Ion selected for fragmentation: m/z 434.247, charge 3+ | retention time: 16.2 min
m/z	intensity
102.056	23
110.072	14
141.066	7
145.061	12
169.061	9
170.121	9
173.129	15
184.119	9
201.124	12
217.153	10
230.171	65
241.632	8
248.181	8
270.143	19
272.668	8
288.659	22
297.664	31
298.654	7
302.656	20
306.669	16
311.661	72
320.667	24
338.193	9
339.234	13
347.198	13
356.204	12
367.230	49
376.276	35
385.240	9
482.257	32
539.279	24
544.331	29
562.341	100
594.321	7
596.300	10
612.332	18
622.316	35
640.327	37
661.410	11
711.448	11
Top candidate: [+229.1629]-HN[+0.9840]GTVEGK[+229.1629] - almost certain
Formula: C50[13C]8H95N13[15N]2O18 | Share of listed intensity explained: 76% | Bond coverage: 7 of 7 | Protein: Tubulin folding cofactor B (TBCB, A0A669EI37) | Location: 206-213
Assignments:
* 102.056 = immonium E
* 110.072 = immonium H
* 173.129 = int TV-CO
* 184.119 = b1++
* 201.124 = int TV
* 217.153 = y2++
* 230.171 = tag ion
* 241.632 = b2++
* 270.143 = b3++
* 272.668 = y3-H2O++
* 311.661 = b4-H2O++
* 320.667 = b4++
* 339.234 = a1
* 367.230 = b1
* 376.276 = y1
* 482.257 = b2
* 539.279 = b3
* 544.331 = y3-H2O
* 562.341 = y3
* 612.332 = a4
* 622.316 = b4-H2O
* 640.327 = b4
* 661.410 = y4

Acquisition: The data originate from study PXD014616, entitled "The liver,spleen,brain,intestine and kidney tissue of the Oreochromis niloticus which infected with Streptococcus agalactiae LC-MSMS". Sample organism: Oreochromis niloticus niloticus. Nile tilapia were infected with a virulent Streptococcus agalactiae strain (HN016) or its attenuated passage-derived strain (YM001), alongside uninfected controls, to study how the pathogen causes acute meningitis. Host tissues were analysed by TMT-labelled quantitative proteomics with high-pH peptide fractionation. The sample: fraction: 5. Proteolysis: trypsin. Spectra from Q Exactive, fragmentation method HCD.